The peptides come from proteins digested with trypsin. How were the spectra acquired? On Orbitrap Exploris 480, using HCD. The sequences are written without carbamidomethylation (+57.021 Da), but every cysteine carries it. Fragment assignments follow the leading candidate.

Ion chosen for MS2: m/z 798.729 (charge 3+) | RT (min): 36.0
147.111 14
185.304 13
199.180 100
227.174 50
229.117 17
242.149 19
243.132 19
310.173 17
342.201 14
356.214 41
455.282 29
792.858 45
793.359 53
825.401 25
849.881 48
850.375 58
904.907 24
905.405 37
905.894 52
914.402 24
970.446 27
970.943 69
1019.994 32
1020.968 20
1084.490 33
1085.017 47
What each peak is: y1 147.111, a2 199.180, b2 227.174, EV internal 229.117, LQ internal 242.149, LE internal 243.132, y2 310.173, LEV internal 342.201, b3 356.214, b4 455.282, y13^2 792.858, y13^2 iso1 793.359, y7 825.401, y14^2 849.881, y15-H2O^2 904.907, y15-NH3^2 905.405, y16^2 970.446, y17^2 1019.994, y18^2 1084.490
Hits:
1) ILEVLQNPECHHVSAEDLYK - 90%
Formula: C105H164N28O34S | Calculated monoisotopic mass: 2393.1685 Da | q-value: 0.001 | Order not fixed by the main ion series: L5-Q6, P8-V13, S14-L18